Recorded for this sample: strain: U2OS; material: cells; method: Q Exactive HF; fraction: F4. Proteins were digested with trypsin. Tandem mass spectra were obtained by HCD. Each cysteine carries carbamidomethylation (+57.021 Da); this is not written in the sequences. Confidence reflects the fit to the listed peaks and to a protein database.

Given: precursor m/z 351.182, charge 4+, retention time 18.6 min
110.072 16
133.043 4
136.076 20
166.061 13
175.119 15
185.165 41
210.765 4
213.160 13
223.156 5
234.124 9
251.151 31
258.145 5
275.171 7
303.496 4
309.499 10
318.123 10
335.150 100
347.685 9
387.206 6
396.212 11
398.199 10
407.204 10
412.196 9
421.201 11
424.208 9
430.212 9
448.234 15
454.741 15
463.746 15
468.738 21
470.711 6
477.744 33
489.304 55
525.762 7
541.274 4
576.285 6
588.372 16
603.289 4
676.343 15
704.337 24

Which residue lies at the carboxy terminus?
R, that is, arginine.

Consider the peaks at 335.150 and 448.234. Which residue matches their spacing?
With a residue mass of 113.084, leucine or isoleucine (L/I) matches the gap of 113.084.

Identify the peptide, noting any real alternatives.
IHTGERPYLCR
How sure: confident, 99%

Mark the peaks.
immonium H at 110.072, immonium C(cam) at 133.043, immonium Y at 136.076, y1 at 175.119, a2 at 223.156, b2 at 251.151, y2-NH3 at 318.123, y2 at 335.150, b6 2+ at 347.685, b7-H2O 2+ at 387.206, b7 2+ at 396.212, y10 3+ at 430.212, y3 at 448.234, b8-H2O 2+ at 468.738, b8 2+ at 477.744, y8 2+ at 525.762, y9 2+ at 576.285

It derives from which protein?
Zinc finger protein 189 (ZNF189, O75820), residues 505 to 515.